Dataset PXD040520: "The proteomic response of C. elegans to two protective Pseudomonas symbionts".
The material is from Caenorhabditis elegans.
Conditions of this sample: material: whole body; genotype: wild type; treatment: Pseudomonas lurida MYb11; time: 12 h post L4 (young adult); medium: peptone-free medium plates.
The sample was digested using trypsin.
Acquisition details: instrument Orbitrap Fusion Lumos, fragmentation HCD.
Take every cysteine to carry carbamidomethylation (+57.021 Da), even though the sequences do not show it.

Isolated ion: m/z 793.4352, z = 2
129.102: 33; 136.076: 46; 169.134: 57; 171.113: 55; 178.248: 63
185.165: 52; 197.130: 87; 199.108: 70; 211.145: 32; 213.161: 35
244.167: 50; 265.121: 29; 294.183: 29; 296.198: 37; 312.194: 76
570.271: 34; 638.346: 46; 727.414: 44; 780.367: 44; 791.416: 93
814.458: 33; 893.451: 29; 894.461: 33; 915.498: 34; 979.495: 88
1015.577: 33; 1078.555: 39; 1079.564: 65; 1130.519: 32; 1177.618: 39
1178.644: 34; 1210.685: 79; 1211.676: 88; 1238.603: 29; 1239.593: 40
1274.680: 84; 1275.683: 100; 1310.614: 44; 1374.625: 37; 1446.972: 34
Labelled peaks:
* 244.17 = y2 +PK
* 791.42 = y7
* 979.50 = y9 +TS
* 1078.56 = y10 +V
* 1177.62 = y11 +V
* 1274.68 = y12 +P
* 199.11 = b2 +TP
* 312.19 = b3 +L
* 129.10 = y1-H2O
* 727.41 = y7-CH4SO
* 915.50 = y9-CH4SO
* 1210.69 = y12-CH4SO
* 294.18 = b3-H2O
* 171.11 = a2
* 296.20 = internal-PVV
* 1275.68 = y12 isotope
Peptide: TPLPVVTSPGVM(ox)FPK
Confidence in the match: very high, 99%
Mods: oxidation on M12 | Monoisotopic mass: 1584.8586 Da | Precursor mass error: -1.7 ppm | Share of listed intensity explained: 47% | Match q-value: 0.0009 | Species: Caenorhabditis elegans | Observed mass: 1584.856 Da | Residues the ladder does not order: T1-P2, T7-S8, P9-F13, P14-K15